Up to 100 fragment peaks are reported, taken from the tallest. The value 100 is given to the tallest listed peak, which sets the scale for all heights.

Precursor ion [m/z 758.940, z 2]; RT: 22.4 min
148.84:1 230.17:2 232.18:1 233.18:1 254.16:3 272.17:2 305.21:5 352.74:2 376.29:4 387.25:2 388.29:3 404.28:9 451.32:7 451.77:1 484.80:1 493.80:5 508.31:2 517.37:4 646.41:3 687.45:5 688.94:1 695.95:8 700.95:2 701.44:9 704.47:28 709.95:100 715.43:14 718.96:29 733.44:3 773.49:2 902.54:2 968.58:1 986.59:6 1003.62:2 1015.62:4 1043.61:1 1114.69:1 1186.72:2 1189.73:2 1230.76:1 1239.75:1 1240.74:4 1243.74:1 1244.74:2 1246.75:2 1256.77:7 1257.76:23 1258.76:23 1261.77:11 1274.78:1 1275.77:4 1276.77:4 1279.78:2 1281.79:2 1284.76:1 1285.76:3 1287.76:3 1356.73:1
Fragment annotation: 451.32 (y1 +K(+304.21)); 704.47 (y3 +PR); 404.28 (b1 +(+304.21)-V); 517.37 (b2 +L); 646.41 (b3 +E); 687.45 (y3-NH3); 773.49 (y4-H3PO4); 387.25 (y4-H3PO4²⁺); 902.54 (y5-H3PO4); 451.77 (y5-H3PO4²⁺); 1015.62 (y6-H3PO4); 508.31 (y6-H3PO4²⁺); 715.43 (b4-H3PO4); 968.58 (b6-H3PO4); 484.80 (b6-H3PO4²⁺); 376.29 (a1); 709.95 (parent-H3PO4²⁺); 254.16 (PR internal); 305.21 (intact tag)
Best hit: (+304.21)-VLES(+79.97)PRK(+304.21)
How sure: confident, 99%
Mods: a TMTpro tag on the N-terminus, phosphorylation on S4 and a TMTpro tag on K7
Theoretical neutral mass: 1515.8671 Da
Matched intensity: 52%
Bond coverage: 5 of 6
Protein match: Triple functional domain protein (TRIO, O75962)
Protein's organism: Homo sapiens
Precursor neutral mass: 1515.865 Da
Residues the ladder does not order: P5-R6

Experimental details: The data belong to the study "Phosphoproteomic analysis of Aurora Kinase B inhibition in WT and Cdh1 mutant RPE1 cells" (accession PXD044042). This one is from Homo sapiens. enzyme=trypsin. The instrument was Orbitrap Eclipse, and the fragmentation method was HCD.